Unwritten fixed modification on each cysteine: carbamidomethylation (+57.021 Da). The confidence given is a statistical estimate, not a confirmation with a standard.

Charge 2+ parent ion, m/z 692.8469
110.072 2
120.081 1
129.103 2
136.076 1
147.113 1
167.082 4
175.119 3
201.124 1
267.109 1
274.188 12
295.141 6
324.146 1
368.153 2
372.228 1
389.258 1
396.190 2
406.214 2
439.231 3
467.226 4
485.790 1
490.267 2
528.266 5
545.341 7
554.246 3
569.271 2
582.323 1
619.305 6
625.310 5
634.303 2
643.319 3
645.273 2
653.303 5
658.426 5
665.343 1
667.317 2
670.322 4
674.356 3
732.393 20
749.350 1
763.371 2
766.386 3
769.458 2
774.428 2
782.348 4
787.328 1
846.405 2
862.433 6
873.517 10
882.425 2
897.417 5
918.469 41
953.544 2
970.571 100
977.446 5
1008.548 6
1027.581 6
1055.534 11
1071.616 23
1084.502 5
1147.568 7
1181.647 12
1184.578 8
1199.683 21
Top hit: VTEHWLETDVR
Assignment confidence: 0.99
Theoretical neutral mass: 1383.6783 Da; Error: +0.7 ppm; Matched intensity: 33%; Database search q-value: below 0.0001; Species: Toxoplasma gondii; Order taken from the database: T8-D9
Fragment assignments: {"immonium H": 110.072, "y1+": 175.119, "b2+": 201.124, "y2+": 274.188, "a4+": 439.231, "b4+": 467.226, "y4+": 490.267, "y8++": 528.266, "y5+": 619.305, "a5+": 625.310, "y10-H2O++": 634.303, "y10++": 643.319, "b5+": 653.303, "y6+": 732.393, "b6+": 766.386, "y7+": 918.469, "y8+": 1055.534, "y9+": 1184.578}

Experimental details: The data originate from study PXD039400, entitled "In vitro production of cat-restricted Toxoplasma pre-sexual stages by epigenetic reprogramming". Organisms in this study: Homo sapiens and Toxoplasma gondii RH. Sample details: strain: RH AP2XII-1 mAID / AP2XI-2 mAID; material: infected human foreskin fibroblast cells; genotype: AP2XII-1 and AP2XI-2 conditional double knockdown (auxin-inducible degron); treatment: indole-3-acetic acid (AP2 depletion); time: 48 h; medium: DMEM with 10% fetal bovine serum. The proteins were cleaved with trypsin. Spectra from Q Exactive HF.